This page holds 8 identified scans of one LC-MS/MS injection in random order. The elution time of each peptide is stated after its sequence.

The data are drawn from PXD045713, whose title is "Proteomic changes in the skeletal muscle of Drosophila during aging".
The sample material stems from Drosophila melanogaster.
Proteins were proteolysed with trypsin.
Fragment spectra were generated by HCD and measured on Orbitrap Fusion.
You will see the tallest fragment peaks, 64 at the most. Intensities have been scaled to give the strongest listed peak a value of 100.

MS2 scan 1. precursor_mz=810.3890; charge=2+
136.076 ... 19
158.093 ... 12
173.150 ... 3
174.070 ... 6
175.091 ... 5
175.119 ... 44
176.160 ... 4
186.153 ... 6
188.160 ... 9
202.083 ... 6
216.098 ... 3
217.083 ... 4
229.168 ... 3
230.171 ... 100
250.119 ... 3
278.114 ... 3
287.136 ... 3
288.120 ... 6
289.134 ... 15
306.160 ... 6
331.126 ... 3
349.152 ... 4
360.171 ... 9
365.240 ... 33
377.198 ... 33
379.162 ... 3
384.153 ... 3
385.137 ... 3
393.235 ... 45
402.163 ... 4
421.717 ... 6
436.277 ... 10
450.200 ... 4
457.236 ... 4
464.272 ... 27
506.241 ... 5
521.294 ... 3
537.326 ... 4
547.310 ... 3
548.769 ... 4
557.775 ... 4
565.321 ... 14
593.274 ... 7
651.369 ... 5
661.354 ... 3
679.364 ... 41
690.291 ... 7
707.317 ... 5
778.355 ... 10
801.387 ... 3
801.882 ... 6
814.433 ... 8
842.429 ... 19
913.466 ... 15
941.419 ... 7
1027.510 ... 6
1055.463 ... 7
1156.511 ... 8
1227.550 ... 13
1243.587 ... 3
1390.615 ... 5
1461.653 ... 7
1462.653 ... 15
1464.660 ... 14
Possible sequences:
1) [+229.1629]-YATNYANSEAMR (99%)
Ions assigned: 230.171 = cleaved tag, 393.235 = b1, 175.119 = y1, 679.364 = b4, 377.198 = y3, 365.240 = a1, 464.272 = b2, 136.076 = Imm-Y, 842.429 = b5, 289.134 = y2-17, 913.466 = b6, 565.321 = b3, 1227.550 = y11, 158.093 = y1-17, 436.277 = a2, 778.355 = y7, 360.171 = y3-17, 814.433 = a5, 1156.511 = y10, 941.419 = y8, 593.274 = y5, 690.291 = y6-17, 1055.463 = y9, 306.160 = y2, 1027.510 = b7, 801.882 = parent-17^2, 288.120 = SEA internal, 202.083 = NS internal, 707.317 = y6, 506.241 = y4, 651.369 = a4, 402.163 = ANSE internal, 450.200 = ATNY internal, 217.083 = SE internal, 349.152 = NYA internal, 537.326 = a3, 1243.587 = b9, 216.098 = TN internal, 801.387 = parent-18^2, 331.126 = NSE internal, 278.114 = NY internal, 661.354 = b4-18, 547.310 = b3-18, 379.162 = TNY internal, 250.119 = NY-28 internal, 287.136 = ATN internal
Eluted at 33.4 min

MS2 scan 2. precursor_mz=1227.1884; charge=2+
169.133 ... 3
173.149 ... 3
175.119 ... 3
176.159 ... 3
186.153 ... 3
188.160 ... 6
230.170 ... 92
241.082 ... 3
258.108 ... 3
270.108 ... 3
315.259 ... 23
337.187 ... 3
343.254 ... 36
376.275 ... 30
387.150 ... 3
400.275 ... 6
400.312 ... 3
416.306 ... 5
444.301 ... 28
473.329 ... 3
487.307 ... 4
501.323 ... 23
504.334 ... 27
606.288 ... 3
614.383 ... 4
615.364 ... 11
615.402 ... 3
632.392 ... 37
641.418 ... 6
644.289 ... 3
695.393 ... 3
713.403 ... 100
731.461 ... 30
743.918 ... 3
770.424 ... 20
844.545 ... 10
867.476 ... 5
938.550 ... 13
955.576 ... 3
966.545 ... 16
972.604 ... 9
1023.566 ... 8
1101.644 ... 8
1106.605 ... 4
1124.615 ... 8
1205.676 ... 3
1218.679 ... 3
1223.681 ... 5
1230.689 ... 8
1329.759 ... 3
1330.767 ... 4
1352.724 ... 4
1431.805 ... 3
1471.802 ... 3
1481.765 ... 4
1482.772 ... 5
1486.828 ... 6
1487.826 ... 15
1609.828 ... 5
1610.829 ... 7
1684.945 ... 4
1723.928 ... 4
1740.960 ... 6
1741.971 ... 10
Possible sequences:
1) [+229.1629]-LTGPDGPVGTVEEQIVQQK[+229.1629] (99%)
Ions assigned: 713.403 = b5, 230.170 = cleaved tag, 632.392 = y3, 343.254 = b1, 731.461 = y4, 376.275 = y1, 444.301 = b2, 504.334 = y2, 315.259 = a1, 501.323 = b3, 770.424 = b6, 966.545 = b8, 1487.826 = y11, 938.550 = a8, 615.364 = y3-17, 844.545 = y5, 1741.971 = y14 M+1, 972.604 = y6, 1101.644 = y7, 1124.615 = b10, 1023.566 = b9, 1230.689 = y8, 1610.829 = b14 M+1, 1740.960 = y14, 867.476 = b7, 1223.681 = b11, 416.306 = a2, 1482.772 = b13 M+1, 1609.828 = b14, 614.383 = y3-18, 1352.724 = b12, 1723.928 = y14-17, 487.307 = y2-17, 1106.605 = b10-18, 1481.765 = b13, 1330.767 = y9 M+1, 1218.679 = parent-17^2, 1329.759 = y9, 1205.676 = b11-18, 258.108 = EQ internal, 270.108 = GPD internal, 955.576 = y6-17, 695.393 = b5-18, 473.329 = a3, 387.150 = EEQ internal
Eluted at 92.1 min

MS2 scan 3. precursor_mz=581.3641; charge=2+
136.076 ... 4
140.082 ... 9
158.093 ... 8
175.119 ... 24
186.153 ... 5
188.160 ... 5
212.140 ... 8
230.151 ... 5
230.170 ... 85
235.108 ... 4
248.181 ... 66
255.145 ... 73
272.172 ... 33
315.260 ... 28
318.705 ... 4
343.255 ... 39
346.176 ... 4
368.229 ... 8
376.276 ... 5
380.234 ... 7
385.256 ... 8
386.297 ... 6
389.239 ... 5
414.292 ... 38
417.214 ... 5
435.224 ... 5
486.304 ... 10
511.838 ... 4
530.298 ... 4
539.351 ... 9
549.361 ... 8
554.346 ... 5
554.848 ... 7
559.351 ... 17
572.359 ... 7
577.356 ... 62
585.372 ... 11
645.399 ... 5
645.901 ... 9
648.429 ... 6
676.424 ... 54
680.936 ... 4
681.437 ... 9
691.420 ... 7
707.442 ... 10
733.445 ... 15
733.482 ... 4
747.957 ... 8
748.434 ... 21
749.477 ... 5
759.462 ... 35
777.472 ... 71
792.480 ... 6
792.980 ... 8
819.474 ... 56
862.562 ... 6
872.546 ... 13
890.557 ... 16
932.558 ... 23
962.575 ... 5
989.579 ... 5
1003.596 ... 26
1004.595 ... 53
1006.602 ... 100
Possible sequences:
1) [+229.1629]-LAYVTLPR (99%)
Ions assigned: 230.170 = cleaved tag, 255.145 = y2-17, 777.472 = b5, 577.356 = b3, 819.474 = y7, 676.424 = b4, 343.255 = b1, 414.292 = b2, 759.462 = b5-18, 272.172 = y2, 315.260 = a1, 175.119 = y1, 748.434 = y6, 559.351 = b3-18, 890.557 = b6, 872.546 = b6-18, 585.372 = y5, 486.304 = y4, 158.093 = y1-17, 549.361 = a3, 385.256 = y3, 368.229 = y3-17, 572.359 = parent-18^2, 648.429 = a4, 862.562 = a6, 386.297 = a2, 749.477 = a5, 435.224 = AYVT internal, 136.076 = Imm-Y, 235.108 = AY internal
Eluted at 74.6 min

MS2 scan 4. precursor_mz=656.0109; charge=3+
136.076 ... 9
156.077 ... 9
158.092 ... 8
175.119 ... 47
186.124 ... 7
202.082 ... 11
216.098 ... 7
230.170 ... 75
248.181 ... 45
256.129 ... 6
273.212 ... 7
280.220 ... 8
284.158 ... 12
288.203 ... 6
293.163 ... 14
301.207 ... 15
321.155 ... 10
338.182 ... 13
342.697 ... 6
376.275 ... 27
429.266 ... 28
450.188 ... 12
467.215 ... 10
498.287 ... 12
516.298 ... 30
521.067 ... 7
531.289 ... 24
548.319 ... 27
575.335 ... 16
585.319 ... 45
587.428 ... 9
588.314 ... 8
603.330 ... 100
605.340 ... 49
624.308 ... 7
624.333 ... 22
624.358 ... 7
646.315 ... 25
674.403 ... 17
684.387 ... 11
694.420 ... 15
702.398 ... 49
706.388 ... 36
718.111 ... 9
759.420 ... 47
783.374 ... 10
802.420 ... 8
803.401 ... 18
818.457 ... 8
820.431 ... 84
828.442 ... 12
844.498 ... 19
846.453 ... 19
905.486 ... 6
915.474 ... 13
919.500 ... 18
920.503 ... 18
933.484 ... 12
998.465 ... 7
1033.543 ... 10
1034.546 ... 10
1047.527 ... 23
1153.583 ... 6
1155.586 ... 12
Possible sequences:
1) [+229.1629]-AQSSVGSSNVNTGPLYR (99%)
Ions assigned: 603.330 = b4, 820.431 = y7, 230.170 = cleaved tag, 605.340 = y5, 702.398 = b5, 175.119 = y1, 759.420 = b6, 585.319 = b4-18, 706.388 = y6, 516.298 = b3, 429.266 = b2, 548.319 = y4, 531.289 = y4-17, 1047.527 = b9, 846.453 = b7, 803.401 = y7-17, 920.503 = y8 M+1, 919.500 = y8, 674.403 = a5, 575.335 = a4, 301.207 = b1, 915.474 = b8-18, 338.182 = y2, 933.484 = b8, 828.442 = b7-18, 498.287 = b3-18, 684.387 = b5-18, 202.082 = SN internal, 1034.546 = y9 M+1, 1033.543 = y9, 321.155 = y2-17, 136.076 = Imm-Y, 588.314 = y5-17, 802.420 = y7-18, 158.092 = y1-17, 818.457 = a7, 624.308 = y12-17^2, 216.098 = QS internal, 273.212 = a1, 256.129 = TGP internal, 905.486 = a8
Eluted at 38.1 min

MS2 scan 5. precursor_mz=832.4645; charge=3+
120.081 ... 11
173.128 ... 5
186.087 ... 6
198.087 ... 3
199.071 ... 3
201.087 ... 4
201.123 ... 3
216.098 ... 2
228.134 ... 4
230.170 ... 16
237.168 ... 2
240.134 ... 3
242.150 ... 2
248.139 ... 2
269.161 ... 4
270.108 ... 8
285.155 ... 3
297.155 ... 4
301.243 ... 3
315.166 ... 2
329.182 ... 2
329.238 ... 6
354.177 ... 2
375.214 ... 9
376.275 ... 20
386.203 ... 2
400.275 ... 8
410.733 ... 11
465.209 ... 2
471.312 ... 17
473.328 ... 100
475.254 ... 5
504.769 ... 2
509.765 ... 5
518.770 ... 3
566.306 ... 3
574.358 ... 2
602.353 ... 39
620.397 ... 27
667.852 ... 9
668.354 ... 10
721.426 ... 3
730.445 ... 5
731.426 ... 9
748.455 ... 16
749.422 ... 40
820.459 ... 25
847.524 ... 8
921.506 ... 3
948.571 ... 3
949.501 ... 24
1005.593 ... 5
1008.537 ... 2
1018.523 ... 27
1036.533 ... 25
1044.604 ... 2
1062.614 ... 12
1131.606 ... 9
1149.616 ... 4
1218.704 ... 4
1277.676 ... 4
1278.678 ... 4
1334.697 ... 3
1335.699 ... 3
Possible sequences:
1) [+229.1629]-VAAMFAESIQGVGGTVQFPK[+229.1629] (99%)
Ions assigned: 473.328 = y2, 749.422 = b5, 602.353 = b4, 620.397 = y3, 1018.523 = b8-18, 820.459 = b6, 1036.533 = b8, 949.501 = b7, 376.275 = y1, 471.312 = b3, 748.455 = y4, 230.170 = cleaved tag, 1062.614 = y8, 120.081 = Imm-F, 731.426 = y4-17, 1131.606 = b9-18, 400.275 = b2, 847.524 = y5, 329.238 = b1, 186.087 = QG internal, 1005.593 = y7, 173.128 = SI-28 internal, 730.445 = y4-18, 201.087 = AE internal, 1218.704 = y10, 1278.678 = b10 M+1, 1277.676 = b10, 1149.616 = b9, 228.134 = VQ internal, 721.426 = y12-18^2, 1335.699 = b11 M+1, 201.123 = SI internal, 285.155 = QGV internal, 1334.697 = b11, 198.087 = GGT-18 internal, 301.243 = a1, 921.506 = a7, 948.571 = y6, 574.358 = a4, 1008.537 = a8, 216.098 = GGT internal, 1044.604 = y8-18, 242.150 = IQ internal, 329.182 = SIQ internal, 386.203 = SIQG internal, 315.166 = VGGT internal, 237.168 = y2^2
Eluted at 129.5 min

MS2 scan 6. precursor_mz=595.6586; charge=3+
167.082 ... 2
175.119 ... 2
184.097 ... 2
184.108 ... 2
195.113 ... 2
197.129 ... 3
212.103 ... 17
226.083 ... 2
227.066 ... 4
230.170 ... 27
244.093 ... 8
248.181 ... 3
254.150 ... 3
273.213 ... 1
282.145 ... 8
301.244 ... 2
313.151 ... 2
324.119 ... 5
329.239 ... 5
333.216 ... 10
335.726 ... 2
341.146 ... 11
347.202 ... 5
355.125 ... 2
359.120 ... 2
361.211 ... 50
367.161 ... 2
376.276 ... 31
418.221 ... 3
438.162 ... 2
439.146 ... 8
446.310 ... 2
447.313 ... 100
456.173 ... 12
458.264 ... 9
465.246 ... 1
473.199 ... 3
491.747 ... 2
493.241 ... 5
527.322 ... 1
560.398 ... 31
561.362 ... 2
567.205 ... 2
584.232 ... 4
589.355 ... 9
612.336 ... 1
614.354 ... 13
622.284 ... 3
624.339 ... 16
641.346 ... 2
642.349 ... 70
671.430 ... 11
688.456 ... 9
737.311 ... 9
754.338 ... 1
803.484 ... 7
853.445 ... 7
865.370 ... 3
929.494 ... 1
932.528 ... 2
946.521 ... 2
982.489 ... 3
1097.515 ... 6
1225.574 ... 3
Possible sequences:
1) [+229.1629]-MPPSPNEDQIAK[+229.1629] (99%)
Ions assigned: 447.313 = y2, 642.349 = b4, 361.211 = b1, 560.398 = y3, 376.276 = y1, 230.170 = cleaved tag, 212.103 = PN internal, 624.339 = b4-18, 614.354 = a4, 456.173 = PNED internal, 341.146 = PNE internal, 671.430 = y4-17, 333.216 = a1, 458.264 = b2, 688.456 = y4, 244.093 = NE internal, 282.145 = PPS internal, 853.445 = b6, 803.484 = y5, 1097.515 = b8, 493.241 = PPSPN internal, 584.232 = PNEDQ internal, 622.284 = PPSPNE internal, 1225.574 = b9, 982.489 = b7, 226.083 = NE-18 internal, 184.108 = PN-28 internal, 932.528 = y6, 359.120 = NED internal, 195.113 = PP internal, 527.322 = a3
Eluted at 48.6 min

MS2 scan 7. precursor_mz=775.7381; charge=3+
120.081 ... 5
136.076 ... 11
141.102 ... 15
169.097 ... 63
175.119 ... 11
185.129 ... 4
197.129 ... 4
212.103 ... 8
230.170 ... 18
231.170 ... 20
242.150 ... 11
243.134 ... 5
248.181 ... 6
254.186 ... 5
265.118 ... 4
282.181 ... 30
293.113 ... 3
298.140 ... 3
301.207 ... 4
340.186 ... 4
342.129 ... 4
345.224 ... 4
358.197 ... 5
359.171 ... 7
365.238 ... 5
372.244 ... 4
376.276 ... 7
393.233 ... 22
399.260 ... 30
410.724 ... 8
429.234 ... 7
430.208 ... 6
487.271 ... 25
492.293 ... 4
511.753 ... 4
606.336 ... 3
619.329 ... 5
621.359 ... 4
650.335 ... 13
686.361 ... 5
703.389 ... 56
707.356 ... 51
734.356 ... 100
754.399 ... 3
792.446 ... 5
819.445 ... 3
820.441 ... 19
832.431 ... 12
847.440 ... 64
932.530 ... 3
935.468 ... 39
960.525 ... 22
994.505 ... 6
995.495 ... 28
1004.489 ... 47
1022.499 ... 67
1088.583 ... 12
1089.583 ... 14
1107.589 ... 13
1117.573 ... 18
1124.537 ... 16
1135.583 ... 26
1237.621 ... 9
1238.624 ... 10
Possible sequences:
1) [+229.1629]-YPEDILQLEYEPNFAVR (99%)
Ions assigned: 734.356 = b4, 847.440 = b5, 703.389 = y6, 995.495 = y8, 393.233 = b1, 960.525 = b6, 230.170 = cleaved tag, 1124.537 = y9, 1089.583 = b7 M+1, 832.431 = y7, 1088.583 = b7, 175.119 = y1, 136.076 = Imm-Y, 1238.624 = y10 M+1, 1237.621 = y10, 359.171 = PNF internal, 430.208 = PNFA internal, 619.329 = b3, 120.081 = Imm-F, 365.238 = a1, 686.361 = y6-17, 345.224 = y3, 342.129 = PED internal, 492.293 = y4, 606.336 = y5, 932.530 = a6, 819.445 = a5
Eluted at 115.2 min

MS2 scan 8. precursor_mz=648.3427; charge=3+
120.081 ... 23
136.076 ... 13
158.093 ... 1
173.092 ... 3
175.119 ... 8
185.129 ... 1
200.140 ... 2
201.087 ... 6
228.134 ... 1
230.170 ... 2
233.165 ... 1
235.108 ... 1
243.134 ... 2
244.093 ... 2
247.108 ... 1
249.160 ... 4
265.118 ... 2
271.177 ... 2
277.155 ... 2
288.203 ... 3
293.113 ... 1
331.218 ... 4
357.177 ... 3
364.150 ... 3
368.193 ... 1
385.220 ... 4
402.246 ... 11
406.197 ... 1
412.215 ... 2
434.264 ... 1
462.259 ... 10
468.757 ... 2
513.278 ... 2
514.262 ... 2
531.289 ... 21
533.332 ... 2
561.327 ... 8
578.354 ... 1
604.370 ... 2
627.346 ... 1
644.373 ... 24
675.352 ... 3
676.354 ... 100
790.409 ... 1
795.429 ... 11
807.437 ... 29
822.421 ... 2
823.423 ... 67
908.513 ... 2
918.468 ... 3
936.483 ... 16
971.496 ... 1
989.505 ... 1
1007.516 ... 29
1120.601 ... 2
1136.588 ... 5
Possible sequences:
1) [+229.1629]-TMVDFIAEYLENIR (99%)
Ions assigned: 676.354 = b4, 823.423 = b5, 807.437 = y6, 1007.516 = y8, 644.373 = y5, 120.081 = Imm-F, 531.289 = y4, 936.483 = y7, 136.076 = Imm-Y, 402.246 = y3, 795.429 = a5, 462.259 = b2, 175.119 = y1, 561.327 = b3, 201.087 = AE internal, 1136.588 = b8, 331.218 = b1, 385.220 = y3-17, 249.160 = YL-28 internal, 918.468 = y7-18, 288.203 = y2, 357.177 = LEN internal, 364.150 = AEY internal, 173.092 = AE-28 internal, 271.177 = y2-17, 265.118 = EY-28 internal, 513.278 = y4-18, 244.093 = EN internal, 200.140 = NI-28 internal, 533.332 = a3, 230.170 = cleaved tag, 243.134 = LE internal, 277.155 = YL internal, 1120.601 = y9, 514.262 = y4-17, 158.093 = y1-17, 293.113 = EY internal, 406.197 = EYL internal, 185.129 = IA internal, 228.134 = NI internal, 434.264 = a2, 989.505 = y8-18, 627.346 = y5-17, 790.409 = y6-17
Eluted at 145.2 min